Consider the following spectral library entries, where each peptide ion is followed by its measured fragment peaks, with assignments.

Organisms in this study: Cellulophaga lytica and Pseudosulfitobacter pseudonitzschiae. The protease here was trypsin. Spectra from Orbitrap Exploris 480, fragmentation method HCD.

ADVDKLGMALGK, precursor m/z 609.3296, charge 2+
<pre>
	(129.1023, 999) [y1-H2O]
	(130.0863, 204) [y1-NH3]
	(136.0757, 98)
	(147.1129, 335) [y1]
	(159.0768, 109) [a2]
	(186.1238, 154) [y2-H2O]
	(187.0713, 269) [b2]
	(204.1344, 778) [y2]
	(226.1186, 256)
	(230.0773, 101)
	(244.1292, 272) [int(DK)]
	(286.1402, 129) [b3]
	(317.2188, 255) [y3]
	(373.1910, 111) [int(LGMA)]
	(388.2559, 212) [y4]
	(401.1665, 197) [b4]
	(409.2524, 148) [y8++]
	(466.7655, 208) [y9++]
	(499.3006, 106)
	(516.3002, 574) [y10++]
	(519.3003, 97) [y5]
	(573.8141, 359) [y11++]
	(576.3181, 861) [y6]
	(600.3242, 190) [parent-H2O++]
	(614.3681, 101)
	(616.3133, 118)
	(624.3373, 131) [b6-H2O]
	(637.8406, 775)
	(642.3471, 257) [b6]
	(689.4027, 809) [y7]
	(699.3707, 116) [b7]
	(771.4191, 126)
	(817.4973, 400) [y8]
	(830.4130, 121) [b8]
	(901.4455, 270) [b9]
	(920.4948, 111)
	(932.5247, 629) [y9]
	(974.5165, 191)
	(1014.5312, 132) [b10]
	(1031.5903, 155) [y10]
</pre>
Reliability: 0.90

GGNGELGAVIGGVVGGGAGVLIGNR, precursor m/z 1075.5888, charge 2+
<pre>
	(175.1189, 82) [y1]
	(223.1082, 106)
	(346.1840, 270) [y3]
	(398.1309, 106) [b5-NH3]
	(459.2671, 112) [y4]
	(511.2163, 96) [b6-NH3]
	(515.2839, 163)
	(572.3520, 144) [y5]
	(602.3137, 85)
	(637.3046, 170)
	(638.2990, 284)
	(639.2874, 208)
	(656.3001, 145) [b8]
	(710.3586, 80)
	(728.4479, 82) [y7]
	(737.3605, 159) [b9-H2O]
	(738.3456, 204) [b9-NH3]
	(750.3895, 129)
	(751.3979, 142)
	(755.3669, 186) [b9]
	(850.4518, 140)
	(851.4448, 128)
	(852.4171, 129)
	(868.4565, 102) [b10]
	(913.5222, 132) [y10]
	(970.5443, 541) [y11]
	(981.4554, 123)
	(1034.5396, 182)
	(1035.5419, 286)
	(1069.6133, 412) [y12]
	(1094.5345, 107)
	(1197.6074, 100)
	(1198.6062, 275)
	(1225.7013, 266) [y14]
	(1282.7242, 999) [y15]
	(1312.6975, 88)
	(1395.8105, 699) [y16]
	(1494.8761, 238) [y17]
	(1556.7676, 84)
	(1622.9417, 209) [y19]
</pre>
Reliability: 0.99

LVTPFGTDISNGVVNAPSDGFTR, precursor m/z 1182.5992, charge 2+
<pre>
	(175.1191, 77) [y1]
	(185.1644, 116) [a2]
	(213.1600, 209) [b2]
	(217.1332, 81)
	(302.1492, 72) [int(PFG)]
	(314.2080, 114) [b3]
	(480.2565, 432) [y4]
	(518.2245, 275) [int(PFGTD)]
	(619.2704, 98)
	(631.3109, 144) [int(PFGTDI)]
	(732.3604, 76)
	(779.3689, 999) [y7]
	(781.3555, 184)
	(831.4222, 104) [b8]
	(832.4116, 79)
	(848.4329, 68)
	(850.4037, 385) [y8]
	(964.4481, 446) [y9]
	(1016.9964, 103) [y20-H2O++]
	(1017.4945, 238) [y20-NH3++]
	(1025.9995, 691) [y20++]
	(1026.4969, 949) [y20++ iso1]
	(1063.5186, 514) [y10]
	(1067.5217, 73) [y21-H2O++]
	(1068.0170, 121) [y21-NH3++]
	(1076.5353, 210)
	(1077.0232, 378)
	(1077.5095, 159)
	(1162.5897, 76) [y11]
	(1173.6077, 75)
	(1174.1093, 124)
	(1219.6100, 250) [y12]
	(1272.6234, 72)
	(1333.6536, 192) [y13]
	(1420.6843, 446) [y14]
	(1533.7531, 92) [y15]
	(1534.7778, 103)
	(1648.8148, 84)
	(1649.7896, 97)
	(1806.8334, 72)
</pre>
Reliability: 0.99